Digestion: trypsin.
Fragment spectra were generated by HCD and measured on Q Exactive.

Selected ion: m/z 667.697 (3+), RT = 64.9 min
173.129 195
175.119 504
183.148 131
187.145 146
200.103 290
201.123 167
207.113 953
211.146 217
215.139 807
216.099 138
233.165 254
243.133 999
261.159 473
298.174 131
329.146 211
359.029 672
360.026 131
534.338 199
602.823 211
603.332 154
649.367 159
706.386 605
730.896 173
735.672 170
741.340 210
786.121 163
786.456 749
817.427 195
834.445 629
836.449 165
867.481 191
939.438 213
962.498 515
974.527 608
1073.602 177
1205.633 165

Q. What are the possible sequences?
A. IEAQELLK[GG]QQGDFLVR (99%)

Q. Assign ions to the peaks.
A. 175.12 y1, 215.14 a2, 243.13 b2, 329.15 internal-EAQ, 534.34 y4, 602.82 y9^2+, 649.37 y5, 706.39 y6, 834.45 y7, 962.50 y8

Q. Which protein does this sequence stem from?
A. Tyrosine-protein kinase Fer (Fer, P70451), residues 469 to 484.

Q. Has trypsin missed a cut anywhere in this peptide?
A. Missed sites: 0.